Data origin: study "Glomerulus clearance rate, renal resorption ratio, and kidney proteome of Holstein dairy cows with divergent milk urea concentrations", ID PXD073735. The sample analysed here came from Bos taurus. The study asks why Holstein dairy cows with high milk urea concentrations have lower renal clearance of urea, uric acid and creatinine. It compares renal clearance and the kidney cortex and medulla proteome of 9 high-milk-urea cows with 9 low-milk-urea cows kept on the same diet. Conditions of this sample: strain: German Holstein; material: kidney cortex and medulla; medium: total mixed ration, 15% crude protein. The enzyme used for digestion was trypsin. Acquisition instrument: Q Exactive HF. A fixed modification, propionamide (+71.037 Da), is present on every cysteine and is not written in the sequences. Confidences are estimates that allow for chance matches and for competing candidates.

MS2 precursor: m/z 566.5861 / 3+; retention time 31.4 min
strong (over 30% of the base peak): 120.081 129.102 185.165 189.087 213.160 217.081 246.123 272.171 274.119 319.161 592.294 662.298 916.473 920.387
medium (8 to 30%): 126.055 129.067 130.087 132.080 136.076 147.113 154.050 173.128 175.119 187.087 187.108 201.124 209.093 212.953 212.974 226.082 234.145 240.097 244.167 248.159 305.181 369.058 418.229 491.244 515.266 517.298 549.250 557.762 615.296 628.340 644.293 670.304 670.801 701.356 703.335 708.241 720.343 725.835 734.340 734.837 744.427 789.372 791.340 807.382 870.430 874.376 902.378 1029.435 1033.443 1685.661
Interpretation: SWVNQM[Oxidation]ESQTGEASK - 99%
Mods: oxidation on M6; Monoisotopic mass: 1696.7363 Da; Error: +0.1 ppm; Intensity explained: 22%; Backbone bonds with an ion: 7 of 14; Source protein: Ras GTPase-activating-like protein IQGAP1 (IQGAP1, A0A3Q1MIB0); Residues: 1097-1111; Species: Bos taurus
Peak labels: {"y1-H2O+": 129.102, "y1-NH3+": 130.087, "y1+": 147.113, "y2+": 234.145, "y5++": 246.123, "b2+": 274.119, "y3+": 305.181, "y5+": 491.244, "y6+": 592.294, "y8-H2O+": 789.372, "y8+": 807.382}